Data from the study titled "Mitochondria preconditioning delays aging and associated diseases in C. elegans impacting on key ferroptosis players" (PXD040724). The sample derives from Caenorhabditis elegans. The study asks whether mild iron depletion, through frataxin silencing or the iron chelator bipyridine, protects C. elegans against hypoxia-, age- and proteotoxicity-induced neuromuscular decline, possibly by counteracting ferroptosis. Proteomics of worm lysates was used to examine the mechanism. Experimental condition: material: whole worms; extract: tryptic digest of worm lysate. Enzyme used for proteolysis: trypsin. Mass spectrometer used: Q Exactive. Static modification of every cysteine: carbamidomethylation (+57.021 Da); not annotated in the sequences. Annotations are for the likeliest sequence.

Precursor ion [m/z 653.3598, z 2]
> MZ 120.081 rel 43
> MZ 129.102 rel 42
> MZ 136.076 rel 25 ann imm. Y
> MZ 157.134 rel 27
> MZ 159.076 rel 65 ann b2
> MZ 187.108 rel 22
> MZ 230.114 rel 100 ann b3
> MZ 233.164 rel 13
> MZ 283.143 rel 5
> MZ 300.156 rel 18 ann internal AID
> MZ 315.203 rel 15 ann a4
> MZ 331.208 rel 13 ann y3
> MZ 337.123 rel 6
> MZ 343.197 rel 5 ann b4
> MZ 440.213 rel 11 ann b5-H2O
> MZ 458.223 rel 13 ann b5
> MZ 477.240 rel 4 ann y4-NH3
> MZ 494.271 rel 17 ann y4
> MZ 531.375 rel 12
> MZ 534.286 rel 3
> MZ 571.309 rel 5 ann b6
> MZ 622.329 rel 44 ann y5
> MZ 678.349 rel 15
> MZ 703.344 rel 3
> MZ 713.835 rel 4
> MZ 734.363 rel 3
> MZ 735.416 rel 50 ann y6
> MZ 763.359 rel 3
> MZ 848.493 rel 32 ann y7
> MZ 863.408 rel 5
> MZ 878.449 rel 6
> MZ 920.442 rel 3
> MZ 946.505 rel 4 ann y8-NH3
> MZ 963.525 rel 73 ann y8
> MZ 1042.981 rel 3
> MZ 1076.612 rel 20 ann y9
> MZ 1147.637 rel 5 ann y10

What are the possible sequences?
1. SAAIDLIQYGVR | 99%

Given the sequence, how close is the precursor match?
Taking 653.3617 as the calculated m/z, the error equals -2.9 ppm.